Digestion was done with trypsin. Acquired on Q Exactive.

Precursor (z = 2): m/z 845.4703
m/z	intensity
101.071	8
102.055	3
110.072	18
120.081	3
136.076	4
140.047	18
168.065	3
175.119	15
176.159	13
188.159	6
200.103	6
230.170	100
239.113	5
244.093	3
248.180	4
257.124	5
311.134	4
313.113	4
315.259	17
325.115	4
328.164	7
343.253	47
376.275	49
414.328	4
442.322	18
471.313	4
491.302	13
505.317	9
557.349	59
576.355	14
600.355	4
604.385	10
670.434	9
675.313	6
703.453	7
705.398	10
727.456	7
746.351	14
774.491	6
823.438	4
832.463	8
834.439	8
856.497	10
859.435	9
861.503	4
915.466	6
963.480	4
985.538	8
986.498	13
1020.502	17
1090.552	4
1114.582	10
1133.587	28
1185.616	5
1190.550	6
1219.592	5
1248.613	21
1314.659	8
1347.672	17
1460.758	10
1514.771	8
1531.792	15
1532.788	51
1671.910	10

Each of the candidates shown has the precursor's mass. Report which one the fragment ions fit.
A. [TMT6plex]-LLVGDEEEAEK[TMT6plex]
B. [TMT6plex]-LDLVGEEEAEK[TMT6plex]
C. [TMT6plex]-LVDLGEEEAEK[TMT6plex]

Candidate C, [TMT6plex]-LVDLGEEEAEK[TMT6plex]. Counting the matched b and y ions gives 14 for A, 16 for B and 20 for C.

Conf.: 99%
Labelled peaks:
102.055  imm E
230.170  intact tag
315.259  a1+
343.253  b1+
376.275  y1+
414.328  a2+
442.322  b2+
505.317  y2+
557.349  b3+
576.355  y3+
670.434  b4+
705.398  y4+
727.456  b5+
834.439  y5+
856.497  b6+
963.480  y6+
985.538  b7+
1020.502  y7+
1114.582  b8+
1133.587  y8+
1185.616  b9+
1248.613  y9+
1314.659  b10+
1347.672  y10+